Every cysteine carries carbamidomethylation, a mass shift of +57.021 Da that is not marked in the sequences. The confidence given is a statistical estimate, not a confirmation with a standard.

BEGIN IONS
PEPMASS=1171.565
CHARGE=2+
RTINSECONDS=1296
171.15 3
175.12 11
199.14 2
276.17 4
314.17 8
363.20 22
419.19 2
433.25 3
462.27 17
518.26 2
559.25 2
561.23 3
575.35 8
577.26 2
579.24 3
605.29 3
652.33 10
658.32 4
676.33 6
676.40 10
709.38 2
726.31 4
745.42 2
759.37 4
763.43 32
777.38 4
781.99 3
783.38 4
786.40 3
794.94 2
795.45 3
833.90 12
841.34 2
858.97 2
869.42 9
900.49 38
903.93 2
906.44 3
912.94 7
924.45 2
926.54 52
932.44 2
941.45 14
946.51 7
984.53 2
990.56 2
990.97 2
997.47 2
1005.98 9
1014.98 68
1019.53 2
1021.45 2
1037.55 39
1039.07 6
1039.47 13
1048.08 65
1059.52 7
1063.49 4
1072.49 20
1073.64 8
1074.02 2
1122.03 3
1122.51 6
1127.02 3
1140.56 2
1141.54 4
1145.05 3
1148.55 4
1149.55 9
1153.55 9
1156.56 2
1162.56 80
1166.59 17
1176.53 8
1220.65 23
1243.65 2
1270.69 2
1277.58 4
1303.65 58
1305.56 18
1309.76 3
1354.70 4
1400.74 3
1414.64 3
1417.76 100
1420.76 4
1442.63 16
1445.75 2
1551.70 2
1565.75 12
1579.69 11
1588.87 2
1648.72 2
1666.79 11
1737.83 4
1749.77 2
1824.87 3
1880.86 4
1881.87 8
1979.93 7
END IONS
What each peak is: 175.12 is y1, 276.17 is y2, 363.20 is y3, 462.27 is y4, 575.35 is y5, 676.40 is y6, 763.43 is y7, 900.49 is y8, 1037.55 is y9, 1166.59 is y10, 1303.65 is y11, 652.33 is y11^2, 1565.75 is y13, 783.38 is y13^2, 1666.79 is y14, 833.90 is y14^2, 1737.83 is y15, 869.42 is y15^2, 1824.87 is y16, 912.94 is y16^2, 1881.87 is y17, 941.45 is y17^2, 1014.98 is y18^2, 1072.49 is y19^2, 1122.03 is y20^2, 199.14 is b2, 314.17 is b3, 518.26 is b5, 605.29 is b6, 676.33 is b7, 777.38 is b8, 924.45 is b9, 1039.47 is b10, 1176.53 is b11, 1442.63 is b13, 1579.69 is b14, 1880.86 is b17, 1979.93 is b18, 745.42 is y7-H2O, 903.93 is y16-H2O^2, 932.44 is y17-H2O^2, 1005.98 is y18-H2O^2, 1063.49 is y19-H2O^2, 658.32 is b7-H2O, 759.37 is b8-H2O, 906.44 is b9-H2O, 1021.45 is b10-H2O, 1648.72 is b15-H2O, 1749.77 is b16-H2O, 171.15 is a2, 1414.64 is a13, 1551.70 is a14, 1162.56 is parent-H2O^2, 419.19 is int VDFG
Call: VVDFGSATFDHEHHSTIVSTR (prob. 0.99)
Modified residues: none
Elemental formula: C102H152N30O34
Monoisotopic mass: 2341.1087 Da
Share of listed intensity explained: 62%
Organism: Homo sapiens
Precursor neutral mass: 2341.115 Da
Order taken from the database: none

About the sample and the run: The sample was taken from Homo sapiens. Recorded for this sample: strain: HEK293T; material: cells; treatment: control immunoprecipitation. The digest was prepared with trypsin. Fragmentation was done with HCD.